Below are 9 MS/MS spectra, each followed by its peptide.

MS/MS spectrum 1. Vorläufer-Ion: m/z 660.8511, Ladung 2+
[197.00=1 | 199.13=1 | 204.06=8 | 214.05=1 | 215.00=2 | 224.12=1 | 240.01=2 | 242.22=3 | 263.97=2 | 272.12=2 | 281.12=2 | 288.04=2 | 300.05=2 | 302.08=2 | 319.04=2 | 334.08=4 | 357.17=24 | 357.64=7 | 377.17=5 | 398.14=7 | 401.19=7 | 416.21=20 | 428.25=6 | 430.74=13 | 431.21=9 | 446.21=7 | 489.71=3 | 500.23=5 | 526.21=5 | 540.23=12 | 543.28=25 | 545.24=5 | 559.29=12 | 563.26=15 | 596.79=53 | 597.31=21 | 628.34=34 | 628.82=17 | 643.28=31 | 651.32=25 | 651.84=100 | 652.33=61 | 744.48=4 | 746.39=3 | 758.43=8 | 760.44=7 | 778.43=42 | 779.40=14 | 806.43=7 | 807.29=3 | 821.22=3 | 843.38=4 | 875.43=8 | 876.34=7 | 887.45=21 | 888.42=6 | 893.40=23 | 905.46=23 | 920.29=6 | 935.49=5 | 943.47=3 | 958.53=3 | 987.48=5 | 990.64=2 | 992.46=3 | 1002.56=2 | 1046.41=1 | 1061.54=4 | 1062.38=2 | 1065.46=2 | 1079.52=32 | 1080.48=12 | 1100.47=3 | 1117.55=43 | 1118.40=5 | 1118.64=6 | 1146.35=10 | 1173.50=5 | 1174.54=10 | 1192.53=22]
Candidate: KLWDSKFPDGK, firm, 99%
Chemical formula: C62H93N15O17 | Error: +0.2 ppm | Matched intensity: 59% | Bonds covered: 9 of 10 | Measured neutral mass: 1319.688 Da
Peaks accounted for: y2 (204.06) | b2-18 (224.12) | b2 (242.22) | y3-17 (302.08) | y3 (319.04) | y4-18 (398.14) | y4 (416.21) | b3 (428.25) | b4-17 (526.21) | y9^2 (540.23) | b4 (543.28) | y5-18 (545.24) | b9^2 (559.29) | y5 (563.26) | y10^2 (596.79) | parent-18^2 (651.84) | b6 (758.43) | y7-18 (760.44) | y7 (778.43) | y7 iso1 (779.40) | y8-18 (875.43) | b7-18 (887.45) | y8 (893.40) | b7 (905.46) | b8 (1002.56) | y9-18 (1061.54) | y9 (1079.52) | y9 iso1 (1080.48) | b9-17 (1100.47) | b9 (1117.55) | b9 iso1 (1118.40) | b10 (1174.54) | y10 (1192.53)

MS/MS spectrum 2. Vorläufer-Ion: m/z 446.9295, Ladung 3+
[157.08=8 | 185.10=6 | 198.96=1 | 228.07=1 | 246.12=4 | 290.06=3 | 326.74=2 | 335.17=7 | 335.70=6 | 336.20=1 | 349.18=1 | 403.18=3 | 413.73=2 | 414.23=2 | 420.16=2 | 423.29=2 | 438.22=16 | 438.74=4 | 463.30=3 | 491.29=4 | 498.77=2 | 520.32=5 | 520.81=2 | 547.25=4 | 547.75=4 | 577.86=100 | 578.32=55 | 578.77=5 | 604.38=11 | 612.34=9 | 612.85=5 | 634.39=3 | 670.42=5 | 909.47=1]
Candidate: AIDNVRPVVEVK, firm, 99%
Chemical formula: C59H103N17O18 | Error: -0.0 ppm | Matched intensity: 52% | Bonds covered: 7 of 11 | Measured neutral mass: 1337.767 Da
Peaks accounted for: a2 (157.08) | b2 (185.10) | y2 (246.12) | b6^2 (335.17) | y7^2 (413.73) | y11^3 (423.29) | y8^2 (463.30) | y9^2 (520.32) | b10^2 (547.25) | y10^2 (577.86) | y11^2 (634.39) | y6 (670.42)

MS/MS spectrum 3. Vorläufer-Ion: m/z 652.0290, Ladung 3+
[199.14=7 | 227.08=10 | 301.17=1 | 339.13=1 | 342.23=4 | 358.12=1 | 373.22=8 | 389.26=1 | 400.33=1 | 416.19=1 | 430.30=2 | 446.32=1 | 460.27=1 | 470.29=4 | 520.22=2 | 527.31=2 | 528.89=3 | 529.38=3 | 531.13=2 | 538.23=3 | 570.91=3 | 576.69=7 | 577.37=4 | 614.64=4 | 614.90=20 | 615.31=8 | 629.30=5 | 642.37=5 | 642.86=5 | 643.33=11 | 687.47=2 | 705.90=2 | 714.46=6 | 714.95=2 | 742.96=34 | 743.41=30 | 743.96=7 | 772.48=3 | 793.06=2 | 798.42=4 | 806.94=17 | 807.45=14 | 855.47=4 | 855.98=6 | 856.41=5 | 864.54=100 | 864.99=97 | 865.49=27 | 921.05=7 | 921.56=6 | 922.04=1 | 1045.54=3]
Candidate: ILDQGQAGDNVGVLLRGTK, good, 90%
Chemical formula: C83H144N26O28 | Error: +0.4 ppm | Matched intensity: 43% | Bonds covered: 8 of 18 | Measured neutral mass: 1953.065 Da
Peaks accounted for: a2 (199.14) | b2 (227.08) | b3 (342.23) | b4 (470.29) | y10^2 (528.89) | y12^2 (614.90) | y6 (687.47) | y14^2 (714.46) | y15^2 (742.96) | y16^2 (806.94) | y17-18^2 (855.47) | y17^2 (864.54) | y18^2 (921.05)

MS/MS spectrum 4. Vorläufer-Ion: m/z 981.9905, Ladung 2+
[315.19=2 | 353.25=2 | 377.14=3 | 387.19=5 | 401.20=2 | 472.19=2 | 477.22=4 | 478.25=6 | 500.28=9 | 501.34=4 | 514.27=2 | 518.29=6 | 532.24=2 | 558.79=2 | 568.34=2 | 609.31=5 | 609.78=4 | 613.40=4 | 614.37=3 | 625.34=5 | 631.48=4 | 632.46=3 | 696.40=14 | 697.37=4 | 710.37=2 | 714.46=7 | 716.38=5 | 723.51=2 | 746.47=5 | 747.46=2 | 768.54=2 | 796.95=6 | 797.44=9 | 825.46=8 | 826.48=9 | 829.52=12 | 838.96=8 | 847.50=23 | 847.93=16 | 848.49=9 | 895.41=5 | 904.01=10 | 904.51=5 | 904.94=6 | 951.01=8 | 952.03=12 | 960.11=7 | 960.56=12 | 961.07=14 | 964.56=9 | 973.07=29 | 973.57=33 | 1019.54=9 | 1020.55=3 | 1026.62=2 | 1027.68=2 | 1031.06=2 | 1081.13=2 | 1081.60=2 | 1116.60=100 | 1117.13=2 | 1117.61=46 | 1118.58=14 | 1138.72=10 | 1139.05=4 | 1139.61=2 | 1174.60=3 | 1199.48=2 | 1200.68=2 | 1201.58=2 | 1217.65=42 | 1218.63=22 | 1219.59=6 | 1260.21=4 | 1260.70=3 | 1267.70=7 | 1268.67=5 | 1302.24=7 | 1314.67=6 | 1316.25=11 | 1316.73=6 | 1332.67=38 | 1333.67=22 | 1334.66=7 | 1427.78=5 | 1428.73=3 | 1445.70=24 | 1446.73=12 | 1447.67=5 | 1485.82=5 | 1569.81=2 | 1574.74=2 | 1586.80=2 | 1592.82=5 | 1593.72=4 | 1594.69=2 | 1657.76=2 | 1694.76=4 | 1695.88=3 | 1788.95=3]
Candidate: GVITFLDTPGHEAFTAMR, firm, 99%
Chemical formula: C88H135N23O26S | Error: -0.2 ppm | Matched intensity: 57% | Bonds covered: 13 of 17 | Measured neutral mass: 1961.966 Da
Peaks accounted for: b4-18 (353.25) | y3 (377.14) | y4 (478.25) | b5-18 (500.28) | b5-18 iso1 (501.34) | b5 (518.29) | y11^2 (609.31) | b6-18 (613.40) | y5 (625.34) | b6 (631.48) | y6 (696.40) | y6 iso1 (697.37) | y13^2 (723.51) | b7 (746.47) | b7 iso1 (747.46) | y14^2 (796.95) | y7 (825.46) | b8-18 (829.52) | b8 (847.50) | y16^2 (904.01) | parent-18^2 (973.07) | y9 (1019.54) | y9 iso1 (1020.55) | y10 (1116.60) | b11 (1138.72) | y11 (1217.65) | y11 iso1 (1218.63) | b12 (1267.70) | b12 iso1 (1268.67) | y12-18 (1314.67) | y12 (1332.67) | y12 iso1 (1333.67) | y13-18 (1427.78) | y13 (1445.70) | y13 iso1 (1446.73) | b14 (1485.82) | y14-18 (1574.74) | b15 (1586.80) | y14 (1592.82) | y14 iso1 (1593.72) | b16 (1657.76)

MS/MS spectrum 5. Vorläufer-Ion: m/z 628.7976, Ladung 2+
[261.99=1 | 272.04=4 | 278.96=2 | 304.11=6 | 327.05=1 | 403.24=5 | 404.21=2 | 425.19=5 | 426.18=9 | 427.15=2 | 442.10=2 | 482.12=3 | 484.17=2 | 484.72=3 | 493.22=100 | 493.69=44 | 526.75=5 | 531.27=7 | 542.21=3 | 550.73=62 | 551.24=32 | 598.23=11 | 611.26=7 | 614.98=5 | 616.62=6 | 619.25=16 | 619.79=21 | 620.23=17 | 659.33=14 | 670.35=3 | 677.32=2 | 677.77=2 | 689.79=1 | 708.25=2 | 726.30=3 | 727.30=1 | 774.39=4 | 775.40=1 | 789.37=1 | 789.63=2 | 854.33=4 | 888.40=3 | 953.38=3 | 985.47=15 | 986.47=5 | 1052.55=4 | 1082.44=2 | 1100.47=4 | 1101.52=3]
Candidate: GVDPNDGAQVER, firm, 99%
Chemical formula: C50H81N17O21 | Error: +1.1 ppm | Matched intensity: 61% | Bonds covered: 8 of 11 | Measured neutral mass: 1255.581 Da
Peaks accounted for: b3 (272.04) | y2 (304.11) | y3 (403.24) | y3 iso1 (404.21) | y9-18^2 (484.17) | y9^2 (493.22) | y4 (531.27) | y10^2 (550.73) | b6 (598.23) | parent-18^2 (619.79) | y6 (659.33) | b8-18 (708.25) | b8 (726.30) | b8 iso1 (727.30) | y7 (774.39) | y7 iso1 (775.40) | b9 (854.33) | y8 (888.40) | b10 (953.38) | y9 (985.47) | y9 iso1 (986.47) | y10 (1100.47) | y10 iso1 (1101.52)

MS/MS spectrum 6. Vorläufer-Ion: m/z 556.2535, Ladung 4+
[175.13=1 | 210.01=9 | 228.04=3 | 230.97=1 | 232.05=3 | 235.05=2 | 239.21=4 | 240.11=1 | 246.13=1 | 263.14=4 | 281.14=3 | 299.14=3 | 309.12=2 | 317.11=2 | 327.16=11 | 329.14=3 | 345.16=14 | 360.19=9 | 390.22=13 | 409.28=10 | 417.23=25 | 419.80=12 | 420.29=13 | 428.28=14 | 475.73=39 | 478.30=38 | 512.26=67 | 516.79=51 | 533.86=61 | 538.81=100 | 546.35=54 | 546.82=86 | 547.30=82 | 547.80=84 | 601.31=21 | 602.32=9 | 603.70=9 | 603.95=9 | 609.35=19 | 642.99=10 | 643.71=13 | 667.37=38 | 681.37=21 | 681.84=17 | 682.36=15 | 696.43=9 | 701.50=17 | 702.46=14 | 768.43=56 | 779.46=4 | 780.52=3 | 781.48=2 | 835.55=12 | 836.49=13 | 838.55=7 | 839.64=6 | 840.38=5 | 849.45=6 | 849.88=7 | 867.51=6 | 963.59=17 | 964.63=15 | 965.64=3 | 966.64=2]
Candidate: TGHTQAAGHC(+57.02)MDTTIDRHGR, good, 90%
Chemical formula: C87H140N34O31S2 | Error: -0.7 ppm | Matched intensity: 14% | Bonds covered: 8 of 19 | Measured neutral mass: 2220.985 Da
Peaks accounted for: y1 (175.13) | y2 (232.05) | y8^2 (478.30) | y10^2 (601.31) | y16^3 (609.35) | y17^3 (642.99) | b7 (667.37) | y11^2 (681.37) | a8 (696.43) | y7-18 (836.49)

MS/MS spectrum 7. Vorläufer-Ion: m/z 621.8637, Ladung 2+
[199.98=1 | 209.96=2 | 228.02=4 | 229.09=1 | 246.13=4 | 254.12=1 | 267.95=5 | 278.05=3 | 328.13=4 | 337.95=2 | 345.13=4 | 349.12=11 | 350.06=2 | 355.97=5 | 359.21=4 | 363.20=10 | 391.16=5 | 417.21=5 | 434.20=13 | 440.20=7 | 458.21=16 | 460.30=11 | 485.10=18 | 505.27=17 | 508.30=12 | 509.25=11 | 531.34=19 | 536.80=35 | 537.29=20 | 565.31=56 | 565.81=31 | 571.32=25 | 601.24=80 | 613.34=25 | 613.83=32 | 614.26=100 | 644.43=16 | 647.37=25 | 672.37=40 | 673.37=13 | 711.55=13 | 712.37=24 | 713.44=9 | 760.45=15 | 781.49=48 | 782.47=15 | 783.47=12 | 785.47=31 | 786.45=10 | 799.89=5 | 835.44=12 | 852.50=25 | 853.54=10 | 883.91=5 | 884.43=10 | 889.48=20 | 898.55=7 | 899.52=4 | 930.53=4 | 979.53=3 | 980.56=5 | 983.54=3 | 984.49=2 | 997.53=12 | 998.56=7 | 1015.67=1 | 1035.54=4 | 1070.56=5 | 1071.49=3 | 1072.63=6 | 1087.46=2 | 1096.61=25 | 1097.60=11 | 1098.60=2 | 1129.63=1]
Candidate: IGGYAHIATLVK, firm, 99%
Chemical formula: C58H95N15O15 | Error: -0.3 ppm | Matched intensity: 41% | Bonds covered: 11 of 11 | Measured neutral mass: 1241.713 Da
Peaks accounted for: y2 (246.13) | y3 (359.21) | a4 (363.20) | b4 (391.16) | a5 (434.20) | y4 (460.30) | y9^2 (508.30) | y5 (531.34) | y10^2 (536.80) | y11^2 (565.31) | a6 (571.32) | parent-17^2 (613.83) | y6 (644.43) | b7 (712.37) | b7 iso1 (713.44) | y7 (781.49) | y7 iso1 (782.47) | y8 (852.50) | y8 iso1 (853.54) | b9 (884.43) | b10-18 (979.53) | b10 (997.53) | y10 (1072.63) | b11 (1096.61) | b11 iso1 (1097.60) | y11 (1129.63)

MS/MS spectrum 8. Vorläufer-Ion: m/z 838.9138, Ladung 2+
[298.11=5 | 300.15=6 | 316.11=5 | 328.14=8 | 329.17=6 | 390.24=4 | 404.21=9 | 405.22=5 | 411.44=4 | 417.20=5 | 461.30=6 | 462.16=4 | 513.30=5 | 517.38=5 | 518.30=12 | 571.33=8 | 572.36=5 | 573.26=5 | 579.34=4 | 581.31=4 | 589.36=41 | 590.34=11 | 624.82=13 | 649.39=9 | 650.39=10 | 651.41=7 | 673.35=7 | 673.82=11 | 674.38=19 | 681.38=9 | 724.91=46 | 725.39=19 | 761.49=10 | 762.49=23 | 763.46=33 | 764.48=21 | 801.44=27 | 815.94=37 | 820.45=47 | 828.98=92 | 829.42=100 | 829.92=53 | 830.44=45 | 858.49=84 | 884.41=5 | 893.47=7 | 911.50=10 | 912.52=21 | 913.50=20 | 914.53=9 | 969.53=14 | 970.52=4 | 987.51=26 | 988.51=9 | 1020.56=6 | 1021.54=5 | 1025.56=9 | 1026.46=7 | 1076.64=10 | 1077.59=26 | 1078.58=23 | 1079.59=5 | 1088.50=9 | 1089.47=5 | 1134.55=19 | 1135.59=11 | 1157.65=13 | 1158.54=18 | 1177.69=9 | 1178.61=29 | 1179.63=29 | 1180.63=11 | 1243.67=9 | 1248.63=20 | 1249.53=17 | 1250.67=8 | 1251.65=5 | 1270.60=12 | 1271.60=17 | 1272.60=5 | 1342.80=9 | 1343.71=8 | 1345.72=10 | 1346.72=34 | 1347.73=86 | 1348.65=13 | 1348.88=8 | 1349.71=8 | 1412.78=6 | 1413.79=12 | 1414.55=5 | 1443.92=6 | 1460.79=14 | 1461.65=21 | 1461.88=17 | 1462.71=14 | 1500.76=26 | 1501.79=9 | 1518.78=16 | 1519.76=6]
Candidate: VESINFEGPDATRNK, firm, 99%
Chemical formula: C71H113N21O26 | Error: -2.1 ppm | Matched intensity: 30% | Bonds covered: 10 of 14 | Measured neutral mass: 1675.813 Da
Peaks accounted for: b3-18 (298.11) | b3 (316.11) | y3 (417.20) | y4 (518.30) | y5-18 (571.33) | y5 (589.36) | y5 iso1 (590.34) | y11^2 (624.82) | b6-17 (673.35) | y12^2 (681.38) | y13^2 (724.91) | y7 (801.44) | parent-18^2 (829.42) | y8 (858.49) | y9-18 (969.53) | y9 (987.51) | y9 iso1 (988.51) | b10 (1088.50) | b10 iso1 (1089.47) | y10 (1134.55) | y10 iso1 (1135.59) | y11 (1248.63) | y11 iso1 (1249.53)

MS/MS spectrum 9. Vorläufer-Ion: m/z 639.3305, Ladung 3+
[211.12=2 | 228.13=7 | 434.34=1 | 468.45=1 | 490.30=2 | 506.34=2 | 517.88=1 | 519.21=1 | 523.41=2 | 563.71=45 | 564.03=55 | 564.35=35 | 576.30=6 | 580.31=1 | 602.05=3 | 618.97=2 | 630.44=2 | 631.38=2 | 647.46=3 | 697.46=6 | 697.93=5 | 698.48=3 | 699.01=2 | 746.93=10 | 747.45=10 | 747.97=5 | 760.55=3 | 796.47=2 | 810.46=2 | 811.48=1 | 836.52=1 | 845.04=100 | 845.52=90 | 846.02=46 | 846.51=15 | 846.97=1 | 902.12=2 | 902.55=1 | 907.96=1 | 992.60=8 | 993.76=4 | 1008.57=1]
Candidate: INPVVIEGDSFHRYNR, good, 90%
Chemical formula: C85H130N26O25 | Error: -0.2 ppm | Matched intensity: 39% | Bonds covered: 7 of 15 | Measured neutral mass: 1914.970 Da
Peaks accounted for: b2 (228.13) | y7^2 (490.30) | b5 (523.41) | y14^3 (564.03) | y9^2 (576.30) | y11^2 (697.46) | y12^2 (746.93) | y13^2 (796.47) | y14^2 (845.04) | y15^2 (902.12)

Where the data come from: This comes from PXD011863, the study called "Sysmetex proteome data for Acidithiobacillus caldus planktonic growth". The sample was prepared from Acidithiobacillus caldus. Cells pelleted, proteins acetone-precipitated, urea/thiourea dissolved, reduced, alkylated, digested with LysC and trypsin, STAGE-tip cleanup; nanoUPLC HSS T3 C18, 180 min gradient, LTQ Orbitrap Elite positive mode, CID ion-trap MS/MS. Protease for the digest: trypsin. The peptides were measured on LTQ Orbitrap Elite. Fragment tolerance: 0.5 m/z.